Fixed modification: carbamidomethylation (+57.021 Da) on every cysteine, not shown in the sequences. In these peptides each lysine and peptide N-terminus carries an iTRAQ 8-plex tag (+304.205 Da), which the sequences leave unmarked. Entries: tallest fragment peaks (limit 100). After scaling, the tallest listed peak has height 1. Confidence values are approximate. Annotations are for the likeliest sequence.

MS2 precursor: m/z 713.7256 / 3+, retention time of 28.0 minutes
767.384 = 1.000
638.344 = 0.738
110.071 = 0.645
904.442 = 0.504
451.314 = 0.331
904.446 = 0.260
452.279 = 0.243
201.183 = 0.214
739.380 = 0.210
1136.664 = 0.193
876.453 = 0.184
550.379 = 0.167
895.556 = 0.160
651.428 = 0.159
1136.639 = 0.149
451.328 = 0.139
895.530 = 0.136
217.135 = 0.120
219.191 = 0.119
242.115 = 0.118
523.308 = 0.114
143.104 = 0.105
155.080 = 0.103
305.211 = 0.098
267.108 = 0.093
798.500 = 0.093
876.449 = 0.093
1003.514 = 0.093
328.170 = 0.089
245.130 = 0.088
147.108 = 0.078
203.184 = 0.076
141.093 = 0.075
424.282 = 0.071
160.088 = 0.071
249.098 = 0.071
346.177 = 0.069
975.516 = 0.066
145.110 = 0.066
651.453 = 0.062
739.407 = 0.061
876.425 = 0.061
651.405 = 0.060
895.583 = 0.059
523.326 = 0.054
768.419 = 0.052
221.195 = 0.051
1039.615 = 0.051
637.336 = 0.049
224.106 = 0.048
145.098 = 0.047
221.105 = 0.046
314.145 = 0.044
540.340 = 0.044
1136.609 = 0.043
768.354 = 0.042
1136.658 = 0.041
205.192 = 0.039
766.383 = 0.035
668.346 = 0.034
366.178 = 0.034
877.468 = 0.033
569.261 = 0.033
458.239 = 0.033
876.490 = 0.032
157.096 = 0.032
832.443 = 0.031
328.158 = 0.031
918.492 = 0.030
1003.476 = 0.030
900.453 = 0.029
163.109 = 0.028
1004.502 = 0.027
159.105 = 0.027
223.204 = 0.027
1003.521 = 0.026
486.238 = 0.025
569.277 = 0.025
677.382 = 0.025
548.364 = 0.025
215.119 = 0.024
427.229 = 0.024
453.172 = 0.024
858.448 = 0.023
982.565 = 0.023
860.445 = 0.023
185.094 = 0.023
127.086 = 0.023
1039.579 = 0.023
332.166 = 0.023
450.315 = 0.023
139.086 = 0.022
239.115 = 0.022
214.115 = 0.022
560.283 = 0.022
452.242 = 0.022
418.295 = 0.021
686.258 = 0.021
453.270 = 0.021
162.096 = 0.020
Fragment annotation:
451.314	y(1)+
550.379	y(2)+
651.428	y(3)+
798.500	y(4)+
895.556	y(5)+
1039.615	y(7)+
1136.664	y(8)+
452.279	b(1)+
523.326	b(2)+
638.344	b(3)+
767.384	b(4)+
904.446	b(5)+
1003.514	b(6)+
424.282	a(1)+
876.449	a(5)+
975.516	a(6)+
127.086	internal PG-CO
155.080	internal PG
217.135	internal PF-CO
239.115	internal EH-CO
242.115	internal PGS
245.130	internal PF
249.098	internal EH-H2O
267.108	internal EH
346.177	internal PFT
366.178	internal EHV
453.172	internal ADEH
486.238	internal PGSPF
110.071	imm(H)
305.211	cleaved tag
Best hit: FADEHVPGSPFTVK 99%
Modified residues: only the fixed ones
Elemental formula: C85[13C]14H151N23[15N]2O27
Mass error: -3.4 ppm
Intensity explained: 56%
Backbone bonds with an ion: 12 of 13
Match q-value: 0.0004
Species: Mus musculus
Observed mass: 2138.155 Da

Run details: The sample originates from Mus musculus. Cell pellets after 24 h inhibitor or DMSO treatment; tryptic digestion, iTRAQ 8-plex labelling, peptide fractionation, LC-MS/MS on TripleTOF 5600, quantification with ProteinPilot. Experimental condition: material: cultured fibroblast cells; time: 24 h treatment; medium: DMEM with 10% fetal bovine serum; mixed in run: normal NIH-3T3 and Ras-transformed NIH-3T3 cells treated with vehicle (DMSO), geldanamycin, PU-H71 or pochoxime A. Cleaved with trypsin. Recorded on TripleTOF 5600.